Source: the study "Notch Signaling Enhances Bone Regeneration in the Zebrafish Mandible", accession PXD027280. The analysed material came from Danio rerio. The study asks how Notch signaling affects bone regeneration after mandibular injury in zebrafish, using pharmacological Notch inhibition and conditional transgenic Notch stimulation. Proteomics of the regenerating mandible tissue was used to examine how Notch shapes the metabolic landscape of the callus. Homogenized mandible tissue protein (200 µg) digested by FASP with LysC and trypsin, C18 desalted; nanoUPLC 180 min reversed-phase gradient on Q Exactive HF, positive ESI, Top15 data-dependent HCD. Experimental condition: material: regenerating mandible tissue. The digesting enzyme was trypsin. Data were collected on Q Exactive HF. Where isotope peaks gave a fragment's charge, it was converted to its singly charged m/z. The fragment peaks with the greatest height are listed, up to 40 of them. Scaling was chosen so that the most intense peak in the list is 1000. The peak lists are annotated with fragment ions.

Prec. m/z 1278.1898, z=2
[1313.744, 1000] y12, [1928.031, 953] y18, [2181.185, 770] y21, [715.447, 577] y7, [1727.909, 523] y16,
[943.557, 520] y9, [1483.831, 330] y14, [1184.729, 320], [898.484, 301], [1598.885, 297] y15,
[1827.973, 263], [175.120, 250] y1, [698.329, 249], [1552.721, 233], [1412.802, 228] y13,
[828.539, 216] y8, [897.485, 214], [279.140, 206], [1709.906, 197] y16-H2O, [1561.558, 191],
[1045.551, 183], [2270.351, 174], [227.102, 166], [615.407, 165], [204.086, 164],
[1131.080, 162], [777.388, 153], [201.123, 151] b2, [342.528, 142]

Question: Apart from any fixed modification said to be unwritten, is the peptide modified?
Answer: No modifications to list.

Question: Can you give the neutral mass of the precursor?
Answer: Computed: 2554.365 Da. Method: (m/z − 1.00728) × 2.

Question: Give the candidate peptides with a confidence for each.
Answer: TVSSPGVTVEDAVEQIDIGGVTLLR, probability 90%

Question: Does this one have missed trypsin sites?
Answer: No.

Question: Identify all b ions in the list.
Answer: b2.

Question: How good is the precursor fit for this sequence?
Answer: Computed m/z 1278.1818, giving +6.3 ppm error.